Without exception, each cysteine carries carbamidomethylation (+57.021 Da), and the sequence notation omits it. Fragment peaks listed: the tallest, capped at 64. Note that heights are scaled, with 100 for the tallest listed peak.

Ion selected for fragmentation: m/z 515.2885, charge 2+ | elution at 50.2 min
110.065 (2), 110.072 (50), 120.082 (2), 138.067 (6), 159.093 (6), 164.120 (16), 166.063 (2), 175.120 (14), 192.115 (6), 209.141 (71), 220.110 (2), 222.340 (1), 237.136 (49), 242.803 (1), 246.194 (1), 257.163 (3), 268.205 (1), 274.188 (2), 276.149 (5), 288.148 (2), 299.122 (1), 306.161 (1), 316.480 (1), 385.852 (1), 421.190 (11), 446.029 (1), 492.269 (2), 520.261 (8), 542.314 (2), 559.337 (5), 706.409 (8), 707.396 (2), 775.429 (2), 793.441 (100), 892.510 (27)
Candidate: HVSFWVVR (confidence 99%)
Theoretical neutral mass: 1028.5556 Da | Intensity explained: 87% | Bond coverage: 6 of 7 | Protein match: Ras-specific guanine nucleotide-releasing factor RalGPS2 (RALGPS2, Q86X27) | Residues: 99-106 | Observed mass: 1028.562 Da | Order not fixed by the main ion series: W5-V6
What each peak is: y(6) 793.441, a(2) 209.141, H immonium 110.072, b(2) 237.136, y(7) 892.510, y(1) 175.120, internal SFW 421.190, y(5) 706.409, internal VSFW 520.261, W immonium 159.093, y(4) 559.337, y(2)-NH3 257.163, y(6)-H2O 775.429, F immonium 120.082, y(4)-NH3 542.314, y(2) 274.188, b(3)-H2O 306.161

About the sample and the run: Species: Homo sapiens. Fragmented using HCD.